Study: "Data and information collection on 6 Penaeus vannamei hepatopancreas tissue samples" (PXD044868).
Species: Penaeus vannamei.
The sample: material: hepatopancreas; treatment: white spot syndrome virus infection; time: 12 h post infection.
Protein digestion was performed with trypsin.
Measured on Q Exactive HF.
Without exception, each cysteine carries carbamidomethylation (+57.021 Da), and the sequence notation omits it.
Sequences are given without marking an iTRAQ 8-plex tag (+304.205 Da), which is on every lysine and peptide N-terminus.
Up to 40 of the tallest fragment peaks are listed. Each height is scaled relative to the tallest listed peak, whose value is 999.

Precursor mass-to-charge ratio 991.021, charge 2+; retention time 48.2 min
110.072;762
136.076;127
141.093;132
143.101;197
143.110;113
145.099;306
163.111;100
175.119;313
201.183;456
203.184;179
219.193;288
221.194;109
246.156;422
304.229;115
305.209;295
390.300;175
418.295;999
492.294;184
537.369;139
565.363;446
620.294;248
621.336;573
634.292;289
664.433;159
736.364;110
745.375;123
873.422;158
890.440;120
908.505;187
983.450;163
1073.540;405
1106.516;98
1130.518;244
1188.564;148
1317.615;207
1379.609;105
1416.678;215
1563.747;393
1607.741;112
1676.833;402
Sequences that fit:
#1 LFVEDSIHDEFVAR [high, 99%]
Mods: only the fixed ones
Chemical formula: C83[13C]7H137N22[15N]O27
Share of listed intensity explained: 59%
Bonds covered: 11 of 13
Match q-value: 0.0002
From protein: 10-formyltetrahydrofolate dehydrogenase (C7M84_014802, A0A3R7PD39)
Location: 724-737
Protein's organism: Penaeus vannamei
Observed mass: 1980.027 Da
Residues the ladder does not order: S6-I7, F11-V12
What each peak is: 110.072 (H immonium), 175.119 (y1), 246.156 (y2), 390.300 (a1), 418.295 (b1), 492.294 (y4), 537.369 (a2), 565.363 (b2), 621.336 (y5), 664.433 (b3), 736.364 (y6), 745.375 (b10++), 873.422 (y7), 908.505 (b5), 1073.540 (y9), 1188.564 (y10), 1317.615 (y11), 1416.678 (y12), 1563.747 (y13)